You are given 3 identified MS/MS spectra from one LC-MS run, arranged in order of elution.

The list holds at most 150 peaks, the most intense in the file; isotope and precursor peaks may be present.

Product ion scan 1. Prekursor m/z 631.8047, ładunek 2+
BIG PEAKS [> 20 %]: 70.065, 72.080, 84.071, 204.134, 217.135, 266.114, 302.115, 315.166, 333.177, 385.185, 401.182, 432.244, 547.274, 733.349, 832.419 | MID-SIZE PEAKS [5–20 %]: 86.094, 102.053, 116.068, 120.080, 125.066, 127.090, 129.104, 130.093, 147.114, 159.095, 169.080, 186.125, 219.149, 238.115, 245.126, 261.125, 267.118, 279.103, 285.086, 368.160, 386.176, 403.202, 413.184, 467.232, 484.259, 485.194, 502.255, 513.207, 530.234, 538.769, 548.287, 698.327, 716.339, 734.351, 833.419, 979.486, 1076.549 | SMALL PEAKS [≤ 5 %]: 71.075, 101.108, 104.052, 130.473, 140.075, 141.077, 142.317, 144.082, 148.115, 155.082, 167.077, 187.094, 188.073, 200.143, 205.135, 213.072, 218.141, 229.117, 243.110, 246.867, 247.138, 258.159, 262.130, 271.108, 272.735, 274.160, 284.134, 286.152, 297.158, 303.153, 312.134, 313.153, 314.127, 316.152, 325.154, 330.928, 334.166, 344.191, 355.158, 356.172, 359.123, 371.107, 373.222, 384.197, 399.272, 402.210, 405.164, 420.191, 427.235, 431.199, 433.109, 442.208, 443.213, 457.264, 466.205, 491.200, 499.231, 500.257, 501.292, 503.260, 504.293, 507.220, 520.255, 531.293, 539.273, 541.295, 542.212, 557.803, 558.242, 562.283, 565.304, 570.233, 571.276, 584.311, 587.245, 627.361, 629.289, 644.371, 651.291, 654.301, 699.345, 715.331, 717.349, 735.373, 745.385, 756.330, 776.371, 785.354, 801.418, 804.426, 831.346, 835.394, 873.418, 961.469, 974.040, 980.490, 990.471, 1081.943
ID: EGPFVWDVEGK (0.99)
Mass error: -2.4 ppm
Explained intensity: 67%
Observed mass: 1261.595 Da
Peptide ends: one end was not made by the enzyme
Residues the ladder does not order: E1-G2
Fragment matches: y1 (147.11), y2 (204.13), y3 (333.18), y4 (432.24), y5 (547.27), y6 (733.35), y7 (832.42), y8 (979.49), y9 (1076.55), y9(2+) (538.77), b4 (431.20), b6 (716.34), b7 (831.35), y1-H2O (129.10), y2-H2O (186.13), y3-H2O (315.17), y3-NH3 (316.15), y5-NH3 (530.23), y6-H2O (715.33), y8-H2O (961.47), b3-H2O (266.11), b4-H2O (413.18), b6-H2O (698.33), a1 (102.05), a4 (403.20), int GP-CO (127.09), int GP (155.08), int PF-CO (217.14), int VE (229.12), int PF (245.13), int VW-CO (258.16), int VW (286.15), int WD (302.12), int PFV (344.19), int VWD (401.18), int VWDV (500.26), immonium P (70.07), immonium V (72.08), immonium K (101.11), immonium F (120.08), y2 M+1 (205.14), int PF-CO M+1 (218.14), b3-H2O M+1 (267.12), y9(2+) M+1 (539.27), y5 M+1 (548.29), b6 M+1 (717.35), y6 M+1 (734.35), y7 M+1 (833.42), y8 M+1 (980.49)

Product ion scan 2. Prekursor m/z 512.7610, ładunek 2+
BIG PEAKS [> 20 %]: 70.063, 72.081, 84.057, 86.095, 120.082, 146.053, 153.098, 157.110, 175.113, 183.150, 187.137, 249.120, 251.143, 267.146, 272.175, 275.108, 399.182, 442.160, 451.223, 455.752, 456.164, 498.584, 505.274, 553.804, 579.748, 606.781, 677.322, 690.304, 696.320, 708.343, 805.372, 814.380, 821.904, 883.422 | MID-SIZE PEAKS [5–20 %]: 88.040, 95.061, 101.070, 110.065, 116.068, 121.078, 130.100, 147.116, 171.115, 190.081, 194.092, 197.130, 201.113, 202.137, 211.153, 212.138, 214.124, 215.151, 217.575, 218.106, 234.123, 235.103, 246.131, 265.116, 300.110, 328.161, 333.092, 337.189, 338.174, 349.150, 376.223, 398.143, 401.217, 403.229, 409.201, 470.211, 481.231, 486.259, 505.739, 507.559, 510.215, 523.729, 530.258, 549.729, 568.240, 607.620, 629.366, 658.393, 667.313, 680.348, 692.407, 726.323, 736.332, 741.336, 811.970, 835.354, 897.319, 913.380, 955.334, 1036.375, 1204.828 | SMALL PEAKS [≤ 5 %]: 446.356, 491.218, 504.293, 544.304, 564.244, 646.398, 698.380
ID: PLHFEEPR (0.95)
Mass error: -6.2 ppm
Explained intensity: 28%
Observed mass: 1023.507 Da
Peptide ends: one end was not made by the enzyme
Residues the ladder does not order: P1-L2
Fragment matches: y1 (175.11), y2 (272.18), y3 (401.22), y4 (530.26), y5 (677.32), y6 (814.38), y1-H2O (157.11), y6-NH3(2+) (399.18), a2 (183.15), immonium P (70.06), immonium L/I (86.10), immonium F (120.08)

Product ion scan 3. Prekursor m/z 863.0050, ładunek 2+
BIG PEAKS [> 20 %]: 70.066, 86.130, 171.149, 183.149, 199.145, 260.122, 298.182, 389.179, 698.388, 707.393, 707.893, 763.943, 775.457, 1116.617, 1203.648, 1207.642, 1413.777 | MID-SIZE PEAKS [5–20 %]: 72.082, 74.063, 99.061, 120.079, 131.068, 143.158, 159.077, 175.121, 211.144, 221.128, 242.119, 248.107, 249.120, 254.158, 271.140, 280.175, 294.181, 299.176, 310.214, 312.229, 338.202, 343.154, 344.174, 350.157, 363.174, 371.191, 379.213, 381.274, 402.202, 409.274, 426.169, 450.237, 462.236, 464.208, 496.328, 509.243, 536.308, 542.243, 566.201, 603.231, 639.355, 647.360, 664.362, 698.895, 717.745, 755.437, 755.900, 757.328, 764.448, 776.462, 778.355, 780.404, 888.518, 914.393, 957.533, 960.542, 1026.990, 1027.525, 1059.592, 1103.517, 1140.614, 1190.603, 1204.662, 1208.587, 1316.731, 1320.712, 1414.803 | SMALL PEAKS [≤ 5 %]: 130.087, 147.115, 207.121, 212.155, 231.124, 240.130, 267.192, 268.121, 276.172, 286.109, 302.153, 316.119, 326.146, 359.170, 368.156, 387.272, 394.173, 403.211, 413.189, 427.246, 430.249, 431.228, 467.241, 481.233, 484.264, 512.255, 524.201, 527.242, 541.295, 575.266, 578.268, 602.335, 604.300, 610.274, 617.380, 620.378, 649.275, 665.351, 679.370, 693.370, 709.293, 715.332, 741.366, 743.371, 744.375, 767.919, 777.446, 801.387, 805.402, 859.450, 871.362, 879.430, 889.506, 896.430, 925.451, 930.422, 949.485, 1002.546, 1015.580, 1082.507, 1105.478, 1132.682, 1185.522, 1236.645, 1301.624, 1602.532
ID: VVLPLSGGNIGTMVLVR (0.99)
Mass error: -3.7 ppm
Explained intensity: 41%
Observed mass: 1723.995 Da
Residues the ladder does not order: G11-T12, M13-V14, L15-V16
Fragment matches: y1 (175.12), y3 (387.27), y5 (617.38), y7 (775.46), y8 (888.52), y9 (1002.55), y10 (1059.59), y11 (1116.62), y12 (1203.65), y12(2+) (602.34), y13 (1316.73), y14 (1413.78), y14(2+) (707.39), y15(2+) (763.94), b2 (199.15), b3 (312.23), b4 (409.27), y14-H2O(2+) (698.39), y15-NH3(2+) (755.44), b14-H2O (1320.71), a2 (171.15), int VLP (310.21), int SGGN (316.12), int GTMV (389.18), immonium P (70.07), immonium V (72.08), y14-H2O(2+) M+1 (698.90), y14(2+) M+1 (707.89), y15(2+) M+1 (764.45), y7 M+1 (776.46), y12 M+1 (1204.66), y14 M+1 (1414.80)

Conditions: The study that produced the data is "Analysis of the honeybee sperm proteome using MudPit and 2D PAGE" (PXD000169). The sample was prepared from Apis mellifera. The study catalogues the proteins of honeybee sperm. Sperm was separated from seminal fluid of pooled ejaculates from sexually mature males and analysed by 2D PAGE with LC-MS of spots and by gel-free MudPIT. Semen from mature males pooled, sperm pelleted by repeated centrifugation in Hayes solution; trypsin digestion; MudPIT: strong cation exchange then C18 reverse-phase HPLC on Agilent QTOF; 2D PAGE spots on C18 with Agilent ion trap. The digestion used trypsin.